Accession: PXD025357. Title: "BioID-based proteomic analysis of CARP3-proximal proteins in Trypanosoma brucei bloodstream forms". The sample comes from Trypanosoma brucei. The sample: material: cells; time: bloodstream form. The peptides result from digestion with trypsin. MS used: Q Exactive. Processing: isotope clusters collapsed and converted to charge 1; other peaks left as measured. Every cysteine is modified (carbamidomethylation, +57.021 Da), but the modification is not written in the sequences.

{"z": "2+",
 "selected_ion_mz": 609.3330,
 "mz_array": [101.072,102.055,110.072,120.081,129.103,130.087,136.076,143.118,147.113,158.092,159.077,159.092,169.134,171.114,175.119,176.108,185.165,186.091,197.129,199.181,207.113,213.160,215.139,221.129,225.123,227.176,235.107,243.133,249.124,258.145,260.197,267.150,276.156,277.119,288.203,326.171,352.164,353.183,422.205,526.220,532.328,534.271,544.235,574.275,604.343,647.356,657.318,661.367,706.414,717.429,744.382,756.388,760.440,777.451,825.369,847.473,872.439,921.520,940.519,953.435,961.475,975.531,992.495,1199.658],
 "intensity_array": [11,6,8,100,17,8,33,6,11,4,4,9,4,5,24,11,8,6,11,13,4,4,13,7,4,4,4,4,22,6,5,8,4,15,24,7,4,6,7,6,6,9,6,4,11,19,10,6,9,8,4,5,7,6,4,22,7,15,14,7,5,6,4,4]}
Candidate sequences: {"ELQSLLMDLR": "firm"}
PTMs: none | Formula: C52H92N14O17S | Neutral mass: 1216.651 Da | Order not fixed by the main ion series: E1-L2, M7-D8
Identified fragments: immonium Q (101.072) | a1 (102.055) | y1-NH3 (158.092) | y1 (175.119) | a2 (215.139) | b2-H2O (225.123) | b2 (243.133) | y2 (288.203) | b3-H2O (353.183) | y4 (534.271) | y5 (647.356) | y6 (760.440) | y7 (847.473) | y8 (975.531)